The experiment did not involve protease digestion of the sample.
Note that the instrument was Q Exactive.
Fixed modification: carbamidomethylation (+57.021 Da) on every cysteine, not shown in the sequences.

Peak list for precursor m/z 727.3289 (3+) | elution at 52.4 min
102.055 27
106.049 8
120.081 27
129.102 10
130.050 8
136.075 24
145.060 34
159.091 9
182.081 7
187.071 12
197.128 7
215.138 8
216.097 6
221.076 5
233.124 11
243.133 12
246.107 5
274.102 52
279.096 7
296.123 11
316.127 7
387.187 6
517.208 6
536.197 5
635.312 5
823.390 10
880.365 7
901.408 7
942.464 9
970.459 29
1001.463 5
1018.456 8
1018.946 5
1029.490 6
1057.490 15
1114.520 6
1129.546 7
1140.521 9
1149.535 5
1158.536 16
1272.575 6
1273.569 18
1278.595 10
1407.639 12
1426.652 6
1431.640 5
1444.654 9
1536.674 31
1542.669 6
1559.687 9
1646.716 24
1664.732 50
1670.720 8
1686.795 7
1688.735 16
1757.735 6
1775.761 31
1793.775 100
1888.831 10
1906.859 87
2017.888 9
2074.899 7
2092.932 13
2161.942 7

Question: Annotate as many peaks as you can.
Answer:
1793.78  y14
1906.86  y15
274.10  b3
1664.73  y13
145.06  b2
1775.76  y14-H2O
1536.67  y12
102.06  Imm-E
1646.72  y13-H2O
2092.93  y17
1407.64  y11
187.07  internal GE
243.13  internal EL
1278.60  y10
159.09  Imm-W
2017.89  y16-H2O
1018.46  y16 2+
215.14  internal EL-CO
106.05  y1
316.13  internal EW
880.37  y7
2074.90  b17
387.19  b4
246.11  a3
536.20  y4
221.08  y2

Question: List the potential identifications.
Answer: {"SGELEQEEERLSKEWEDS": "near certain, 99%"}

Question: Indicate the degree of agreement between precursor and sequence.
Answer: Calculated m/z 727.3257 implies an error of +4.4 ppm.